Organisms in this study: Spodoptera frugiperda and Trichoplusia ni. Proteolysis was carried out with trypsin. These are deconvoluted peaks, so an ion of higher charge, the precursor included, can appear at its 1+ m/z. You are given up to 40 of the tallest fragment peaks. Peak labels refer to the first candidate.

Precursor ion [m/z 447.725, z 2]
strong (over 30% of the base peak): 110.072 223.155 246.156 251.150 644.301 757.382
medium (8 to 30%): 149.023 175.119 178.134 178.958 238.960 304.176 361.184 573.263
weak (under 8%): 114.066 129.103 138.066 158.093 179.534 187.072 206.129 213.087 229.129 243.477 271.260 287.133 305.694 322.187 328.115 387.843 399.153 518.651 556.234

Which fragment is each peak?
y1 +R 175.119; y2 +A 246.156; y3 +D 361.184; y5 +PD 573.263; y5(2+) 287.133; y6 +A 644.301; y7 +L 757.382; b2 +HL 251.150; b3 +A 322.187; y1-NH3 158.093; y2-NH3 229.129; y5-NH3 556.234; b3-H2O 304.176; a2 223.155; internal DA 187.072; internal PD 213.087; internal PDD 328.115; internal APDD 399.153; imm. H 110.072

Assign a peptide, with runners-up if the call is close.
HLAPDDAR (firm)

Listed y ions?
y1, y2, y3, y5, y6 and y7.

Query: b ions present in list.
b2 and b3.